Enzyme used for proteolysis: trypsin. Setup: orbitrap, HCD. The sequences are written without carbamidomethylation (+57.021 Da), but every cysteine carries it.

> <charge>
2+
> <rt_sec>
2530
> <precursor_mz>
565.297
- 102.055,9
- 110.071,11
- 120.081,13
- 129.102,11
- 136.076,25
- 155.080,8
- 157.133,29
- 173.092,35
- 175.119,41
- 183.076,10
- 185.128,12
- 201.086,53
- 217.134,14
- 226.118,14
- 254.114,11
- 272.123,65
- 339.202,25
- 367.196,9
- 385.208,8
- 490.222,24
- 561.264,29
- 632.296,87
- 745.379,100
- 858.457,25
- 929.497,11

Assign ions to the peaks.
{"175.119": "y1 +R", "490.222": "y4 +EAD", "561.264": "y5 +A", "632.296": "y6 +A", "745.379": "y7 +L", "858.457": "y8 +I", "929.497": "y9 +A", "201.086": "b2 +Q[Deamidated]A", "272.123": "b3 +A", "385.208": "b4 +I", "183.076": "b2-H2O", "254.114": "b3-H2O", "367.196": "b4-H2O", "102.055": "a1", "173.092": "a2", "157.133": "internal AI-CO", "185.128": "internal AI"}

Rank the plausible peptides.
Q[Deamidated]AAILAAEADR (confidence 0.98)

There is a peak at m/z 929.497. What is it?
m/z 929.497: y9, the last 9 residues (AILAAEADR), charge 1+.

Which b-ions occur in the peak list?
b2, b3 and b4.